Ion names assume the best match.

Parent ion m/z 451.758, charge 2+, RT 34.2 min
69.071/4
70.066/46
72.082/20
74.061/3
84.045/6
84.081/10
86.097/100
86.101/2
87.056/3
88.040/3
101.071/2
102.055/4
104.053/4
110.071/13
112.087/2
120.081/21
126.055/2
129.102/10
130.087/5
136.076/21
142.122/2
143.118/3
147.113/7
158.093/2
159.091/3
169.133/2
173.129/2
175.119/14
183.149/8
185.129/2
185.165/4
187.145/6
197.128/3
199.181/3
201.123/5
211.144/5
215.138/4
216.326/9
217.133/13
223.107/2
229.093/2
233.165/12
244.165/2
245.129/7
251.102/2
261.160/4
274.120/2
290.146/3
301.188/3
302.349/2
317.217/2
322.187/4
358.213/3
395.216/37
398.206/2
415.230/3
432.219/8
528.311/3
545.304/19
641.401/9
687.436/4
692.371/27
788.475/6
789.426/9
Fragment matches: y1 175.12; y3 432.22; y4 545.30; y5 692.37; y6 789.43; y6^2 395.22; b2 211.14; b3 358.21; y1-NH3 158.09; a2 183.15; int. PF-CO 217.13; int. FL-CO 233.17; int. PF 245.13; int. FL 261.16; imm P 70.07; imm E-H2O 84.05; imm L/I 86.10; imm Q 101.07; imm E 102.06; imm R-NH3 112.09; imm F 120.08
Candidate sequences:
- LPFLQER [0.99]
Chemical formula: C42H67N11O11
Monoisotopic mass: 901.5022 Da
Explained intensity: 63%
Cleavages seen: 5 of 6

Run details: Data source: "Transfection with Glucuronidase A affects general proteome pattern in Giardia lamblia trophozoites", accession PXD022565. Sample source (organism): Giardia duodenalis assemblage B. The sample: strain: WBC6; material: trophozoites; genotype: wild type (untransfected); medium: modified TYI-S-33. Enzyme used for proteolysis: trypsin. Mass spectrometer: Q Exactive HF. Fragmentation method: HCD.